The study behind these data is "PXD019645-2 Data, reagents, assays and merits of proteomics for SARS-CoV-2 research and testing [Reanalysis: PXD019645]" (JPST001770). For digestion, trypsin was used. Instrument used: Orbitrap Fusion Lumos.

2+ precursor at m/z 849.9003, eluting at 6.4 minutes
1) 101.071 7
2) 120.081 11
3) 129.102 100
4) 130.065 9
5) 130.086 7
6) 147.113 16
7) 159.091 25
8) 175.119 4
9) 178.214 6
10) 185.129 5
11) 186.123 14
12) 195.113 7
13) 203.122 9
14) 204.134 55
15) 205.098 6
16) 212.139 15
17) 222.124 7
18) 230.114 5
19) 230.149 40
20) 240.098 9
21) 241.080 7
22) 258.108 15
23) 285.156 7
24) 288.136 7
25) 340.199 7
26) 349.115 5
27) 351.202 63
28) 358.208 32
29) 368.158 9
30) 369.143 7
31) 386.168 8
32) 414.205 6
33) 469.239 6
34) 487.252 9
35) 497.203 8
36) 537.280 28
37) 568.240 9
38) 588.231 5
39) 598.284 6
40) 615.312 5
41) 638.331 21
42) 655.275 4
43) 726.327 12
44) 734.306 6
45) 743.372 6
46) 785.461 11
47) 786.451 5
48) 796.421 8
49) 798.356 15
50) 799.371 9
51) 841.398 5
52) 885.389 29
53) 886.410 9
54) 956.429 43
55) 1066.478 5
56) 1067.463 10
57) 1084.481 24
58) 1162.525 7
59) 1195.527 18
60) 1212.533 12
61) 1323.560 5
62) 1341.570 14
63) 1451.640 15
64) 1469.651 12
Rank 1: TKQEQQASC(+57.02)TWFGK (0.99)
PTMs: carbamidomethylation on C9
Chemical formula: C73H111N21O24S
Calculated monoisotopic mass: 1697.7832 Da
Mass error: +1.7 ppm
Matched intensity: 84%
Backbone bonds with an ion: 13 of 13
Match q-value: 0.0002
Measured neutral mass: 1697.786 Da
Order not shown by the fragments: none
Annotation:
129.102 y1-H2O
351.202 y3
204.134 y2
956.429 y8
230.149 b2
358.208 b3
885.389 y7
537.280 y4
159.091 imm W
1084.481 y9
638.331 y5
1195.527 y10-NH3
147.113 y1
798.356 y6
1451.640 y12-H2O
258.108 int QE
212.139 b2-H2O
1341.570 y11
186.123 y2-H2O
1469.651 y12
1212.533 y10
726.327 y12-H2O 2+
120.081 imm F
1067.463 y9-NH3
240.098 int QE-H2O
487.252 b4
368.158 int QEQ-H2O
799.371 y13 2+
386.168 int QEQ
130.086 y1-NH3
288.136 int TW
101.071 imm Q
340.199 b3-H2O
1162.525 b10
598.284 b5-NH3
469.239 b4-H2O
205.098 int FG
743.372 b6
615.312 b5
230.114 int QE-CO
1066.478 y9-H2O
841.398 precursor-NH3 2+
1323.560 y11-H2O
349.115 int SC(+57.02)T